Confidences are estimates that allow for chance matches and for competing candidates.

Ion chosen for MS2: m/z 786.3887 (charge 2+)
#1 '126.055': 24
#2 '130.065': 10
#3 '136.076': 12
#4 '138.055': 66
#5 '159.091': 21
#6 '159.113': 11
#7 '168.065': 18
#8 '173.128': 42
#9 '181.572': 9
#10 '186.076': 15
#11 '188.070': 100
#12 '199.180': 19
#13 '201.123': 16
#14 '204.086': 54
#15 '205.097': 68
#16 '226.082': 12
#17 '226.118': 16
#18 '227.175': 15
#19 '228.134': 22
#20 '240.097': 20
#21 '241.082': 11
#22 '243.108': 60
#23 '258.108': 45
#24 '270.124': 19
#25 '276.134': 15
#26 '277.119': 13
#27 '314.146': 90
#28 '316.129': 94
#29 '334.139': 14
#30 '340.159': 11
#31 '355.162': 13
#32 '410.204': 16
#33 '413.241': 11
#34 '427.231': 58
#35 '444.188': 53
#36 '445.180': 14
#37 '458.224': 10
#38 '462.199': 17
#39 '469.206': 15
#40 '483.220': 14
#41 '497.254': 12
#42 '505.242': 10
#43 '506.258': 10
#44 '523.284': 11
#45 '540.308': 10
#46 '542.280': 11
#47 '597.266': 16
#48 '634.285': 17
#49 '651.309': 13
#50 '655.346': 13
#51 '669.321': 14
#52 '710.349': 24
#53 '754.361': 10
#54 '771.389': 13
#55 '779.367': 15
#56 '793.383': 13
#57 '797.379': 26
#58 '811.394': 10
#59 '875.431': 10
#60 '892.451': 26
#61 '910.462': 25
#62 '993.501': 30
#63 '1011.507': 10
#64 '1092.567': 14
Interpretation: SIGGPQEQITVQEW
Assignment confidence: firm
PTMs: none; Molecular formula: C69H106N18O24; Intensity explained: 37%; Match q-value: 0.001; Protein: Mammalian ependymin-related protein 1 (EPDR1, Q9UM22); Taxon: Homo sapiens
Fragment annotation: 205.097 is y_1, 334.139 is y_2, 462.199 is y_3, 201.123 is b_2, 669.321 is b_7, 797.379 is b_8, 910.462 is b_9, 1011.507 is b_10, 316.129 is y_2-H2O, 444.188 is y_3-H2O, 651.309 is b_7-H2O, 779.367 is b_8-H2O, 892.451 is b_9-H2O, 993.501 is b_10-H2O, 1092.567 is b_11-H2O, 173.128 is a_2, 228.134 is IGG internal, 340.159 is GGPQ internal, 355.162 is PQE internal, 458.224 is TVQE internal, 483.220 is PQEQ internal, 159.091 is immonium W

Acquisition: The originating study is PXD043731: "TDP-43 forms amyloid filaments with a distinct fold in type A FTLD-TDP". This sample is of Homo sapiens origin. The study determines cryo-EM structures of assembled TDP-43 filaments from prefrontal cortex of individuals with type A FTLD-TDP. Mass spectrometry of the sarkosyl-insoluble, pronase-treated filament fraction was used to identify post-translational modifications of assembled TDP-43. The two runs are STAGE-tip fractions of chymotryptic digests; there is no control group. Enzyme used for proteolysis: chymotrypsin. Measured on Orbitrap Eclipse (HCD).